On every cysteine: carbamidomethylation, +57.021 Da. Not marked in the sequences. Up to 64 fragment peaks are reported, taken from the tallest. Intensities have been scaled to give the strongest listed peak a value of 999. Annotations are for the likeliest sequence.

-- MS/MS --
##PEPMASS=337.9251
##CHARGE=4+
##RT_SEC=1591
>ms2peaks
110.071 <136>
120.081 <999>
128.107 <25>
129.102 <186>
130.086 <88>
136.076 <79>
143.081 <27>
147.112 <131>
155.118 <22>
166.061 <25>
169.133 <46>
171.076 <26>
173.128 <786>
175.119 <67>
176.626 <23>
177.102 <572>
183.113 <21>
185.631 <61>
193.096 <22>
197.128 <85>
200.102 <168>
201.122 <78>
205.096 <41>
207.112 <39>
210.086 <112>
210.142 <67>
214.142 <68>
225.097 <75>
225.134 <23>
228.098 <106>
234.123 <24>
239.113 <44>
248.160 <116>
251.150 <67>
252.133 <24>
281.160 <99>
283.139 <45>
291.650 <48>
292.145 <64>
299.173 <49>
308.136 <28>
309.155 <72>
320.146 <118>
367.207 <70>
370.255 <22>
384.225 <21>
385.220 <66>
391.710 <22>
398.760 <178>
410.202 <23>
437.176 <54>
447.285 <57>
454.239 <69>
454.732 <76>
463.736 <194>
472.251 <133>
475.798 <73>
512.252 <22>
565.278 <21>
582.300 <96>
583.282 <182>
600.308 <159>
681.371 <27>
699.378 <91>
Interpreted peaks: 147.112 y(1)+; 248.160 y(2)+; 385.220 y(3)+; 472.251 y(4)+; 600.308 y(5)+; 699.378 y(6)+; 205.096 b(2)+; 129.102 y(1)-H2O+; 130.086 y(1)-NH3+; 367.207 y(3)-H2O+; 454.239 y(4)-H2O+; 582.300 y(5)-H2O+; 583.282 y(5)-NH3+; 291.650 y(5)-H2O++; 292.145 y(5)-NH3++; 681.371 y(6)-H2O+; 391.710 y(7)-H2O++; 463.736 y(9)-H2O++; 177.102 a(2)+; 173.128 SL-CO internal; 183.113 SL-H2O internal; 201.122 SL internal; 225.097 SH internal; 239.113 HT internal; 110.071 immonium H; 120.081 immonium F
Shortlist: {"GFSLGSTVQSHTK": "65%", "GFSVASTVQSHTK": "30%"}

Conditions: Origin (species): Homo sapiens. Proteolysis: trypsin. Fragment ions were generated by HCD.